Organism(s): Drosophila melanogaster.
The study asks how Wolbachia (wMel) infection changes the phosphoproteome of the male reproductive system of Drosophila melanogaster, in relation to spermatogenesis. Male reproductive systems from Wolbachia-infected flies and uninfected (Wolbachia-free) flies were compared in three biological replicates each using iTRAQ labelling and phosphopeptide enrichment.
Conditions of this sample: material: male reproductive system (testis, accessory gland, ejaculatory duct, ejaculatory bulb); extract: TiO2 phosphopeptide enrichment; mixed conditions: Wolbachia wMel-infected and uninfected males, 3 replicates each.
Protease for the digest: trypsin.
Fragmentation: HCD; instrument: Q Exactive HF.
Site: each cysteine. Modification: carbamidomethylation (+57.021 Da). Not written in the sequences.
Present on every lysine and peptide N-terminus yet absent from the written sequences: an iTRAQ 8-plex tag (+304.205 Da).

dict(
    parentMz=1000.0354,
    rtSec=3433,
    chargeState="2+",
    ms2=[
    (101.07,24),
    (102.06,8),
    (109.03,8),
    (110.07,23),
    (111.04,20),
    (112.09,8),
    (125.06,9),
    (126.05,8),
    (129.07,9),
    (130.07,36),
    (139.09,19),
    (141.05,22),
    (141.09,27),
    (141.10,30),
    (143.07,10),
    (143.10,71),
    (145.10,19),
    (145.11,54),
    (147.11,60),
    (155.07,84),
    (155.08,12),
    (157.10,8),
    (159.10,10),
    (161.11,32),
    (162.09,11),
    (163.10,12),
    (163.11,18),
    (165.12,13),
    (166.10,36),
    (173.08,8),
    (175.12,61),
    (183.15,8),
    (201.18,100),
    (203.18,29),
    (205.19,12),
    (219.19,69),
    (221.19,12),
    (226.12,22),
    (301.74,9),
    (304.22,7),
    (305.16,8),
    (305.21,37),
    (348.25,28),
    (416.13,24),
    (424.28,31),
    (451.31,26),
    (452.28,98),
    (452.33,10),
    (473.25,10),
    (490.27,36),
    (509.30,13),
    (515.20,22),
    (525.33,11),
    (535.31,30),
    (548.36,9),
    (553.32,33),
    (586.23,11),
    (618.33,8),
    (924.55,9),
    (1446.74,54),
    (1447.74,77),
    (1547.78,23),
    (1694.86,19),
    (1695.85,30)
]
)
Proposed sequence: FTPGAFTNQIQPAFR
Confidence in the match: 0.90
PTMs: only the fixed ones; Formula: C86[13C]7H139N24[15N]O24; Backbone bonds with an ion: 5 of 14; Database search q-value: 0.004; Order not shown by the fragments: P3-I10, P12-F14
Peak assignments: 452.28 (b1), 1447.74 (y13 M+1), 175.12 (y1), 1446.74 (y13), 490.27 (y4), 553.32 (b2), 424.28 (a1), 535.31 (b2-H2O), 101.07 (immonium Q), 1547.78 (y14), 226.12 (int(PGA)), 525.33 (a2), 473.25 (y4-NH3), 112.09 (immonium R-NH3), 305.16 (y2-NH3), 618.33 (y5)